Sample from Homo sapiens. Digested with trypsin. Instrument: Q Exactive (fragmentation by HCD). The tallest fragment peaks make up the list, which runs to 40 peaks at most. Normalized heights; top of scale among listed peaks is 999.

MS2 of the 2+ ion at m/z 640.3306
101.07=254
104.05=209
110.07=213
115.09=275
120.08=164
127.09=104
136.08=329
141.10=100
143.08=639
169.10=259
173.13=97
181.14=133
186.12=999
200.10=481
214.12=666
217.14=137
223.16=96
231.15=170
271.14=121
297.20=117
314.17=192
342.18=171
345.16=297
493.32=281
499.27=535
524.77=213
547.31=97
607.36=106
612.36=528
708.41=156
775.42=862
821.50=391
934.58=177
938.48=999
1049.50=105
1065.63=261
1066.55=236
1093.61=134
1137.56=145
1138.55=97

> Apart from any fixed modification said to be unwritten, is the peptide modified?
Yes (a heavy SILAC label on R11).

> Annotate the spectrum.
- y1, 181.14
- y4, 499.27
- y5, 612.36
- y6, 775.42
- y7, 938.48
- b2, 143.08
- b3, 214.12
- b4, 342.18
- a2, 115.09
- a3, 186.12
- internal-AQ, 200.10
- internal-AAQ, 271.14
- Imm-Q, 101.07
- Imm-F, 120.08
- Imm-Y, 136.08

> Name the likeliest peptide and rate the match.
AAAQYYLGNFR(+6.02)
Confidence in the match: 99%

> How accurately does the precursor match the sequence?
Calc. m/z 640.3299, error +1.1 ppm.

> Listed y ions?
y1, y4, y5, y6 and y7.

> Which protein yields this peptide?
Tetratricopeptide repeat protein 4 (TTC4, O95801), residues 124 to 134.